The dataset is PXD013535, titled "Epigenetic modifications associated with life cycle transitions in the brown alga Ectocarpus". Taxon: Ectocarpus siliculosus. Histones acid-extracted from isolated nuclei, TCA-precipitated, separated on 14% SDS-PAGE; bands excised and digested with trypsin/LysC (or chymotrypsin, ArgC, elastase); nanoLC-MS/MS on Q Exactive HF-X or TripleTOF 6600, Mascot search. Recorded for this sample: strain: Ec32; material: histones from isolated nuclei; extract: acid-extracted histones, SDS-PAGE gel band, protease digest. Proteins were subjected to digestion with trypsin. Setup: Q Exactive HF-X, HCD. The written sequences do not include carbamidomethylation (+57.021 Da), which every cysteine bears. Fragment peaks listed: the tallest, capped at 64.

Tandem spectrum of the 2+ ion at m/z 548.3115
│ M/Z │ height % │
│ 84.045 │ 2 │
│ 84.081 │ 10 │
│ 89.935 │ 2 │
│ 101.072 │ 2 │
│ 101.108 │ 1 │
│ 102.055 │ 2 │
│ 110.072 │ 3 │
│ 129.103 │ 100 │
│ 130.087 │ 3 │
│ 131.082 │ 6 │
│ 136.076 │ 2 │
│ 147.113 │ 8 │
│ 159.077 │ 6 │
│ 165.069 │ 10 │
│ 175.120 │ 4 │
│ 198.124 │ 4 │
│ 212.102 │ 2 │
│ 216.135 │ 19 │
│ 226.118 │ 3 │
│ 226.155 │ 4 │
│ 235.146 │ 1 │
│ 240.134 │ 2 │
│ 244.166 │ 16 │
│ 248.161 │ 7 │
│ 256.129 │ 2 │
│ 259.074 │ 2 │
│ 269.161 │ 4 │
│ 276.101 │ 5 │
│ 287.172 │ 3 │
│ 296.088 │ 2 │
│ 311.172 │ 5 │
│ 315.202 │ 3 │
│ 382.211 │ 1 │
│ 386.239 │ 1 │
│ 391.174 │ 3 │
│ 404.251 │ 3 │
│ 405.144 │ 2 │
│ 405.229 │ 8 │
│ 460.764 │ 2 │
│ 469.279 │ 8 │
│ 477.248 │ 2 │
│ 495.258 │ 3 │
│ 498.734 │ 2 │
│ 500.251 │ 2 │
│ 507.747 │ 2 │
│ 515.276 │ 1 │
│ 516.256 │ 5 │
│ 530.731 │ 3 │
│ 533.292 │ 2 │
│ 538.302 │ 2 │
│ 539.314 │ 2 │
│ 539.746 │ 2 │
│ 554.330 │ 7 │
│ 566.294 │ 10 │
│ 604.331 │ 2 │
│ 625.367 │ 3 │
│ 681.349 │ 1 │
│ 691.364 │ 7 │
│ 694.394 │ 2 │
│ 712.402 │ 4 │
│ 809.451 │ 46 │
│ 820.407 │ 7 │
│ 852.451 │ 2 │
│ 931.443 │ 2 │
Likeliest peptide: ASKPSAPAAAPK, 0.99
Modified residues: none; Monoisotopic mass: 1094.6084 Da; Error: +0.0 ppm; Bond coverage: 9 of 11; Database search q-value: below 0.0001; Species: Ectocarpus siliculosus; Neutral mass: 1094.608 Da
Peak assignments:
  84.081 immonium K-NH3
  101.108 immonium K
  129.103 y1-H2O
  130.087 y1-NH3
  131.082 a2
  147.113 y1
  159.077 b2
  226.155 y2-H2O
  240.134 internal APA
  244.166 y2
  256.129 internal PSA
  269.161 b3-H2O
  287.172 b3
  311.172 b7-H2O++
  315.202 y3
  382.211 b9-H2O++
  386.239 y4
  405.229 y9++
  460.764 y10-NH3++
  469.279 y10++
  495.258 internal PSAPAA
  554.330 y6
  625.367 y7
  694.394 y8-H2O
  712.402 y8
  809.451 y9
  852.451 b10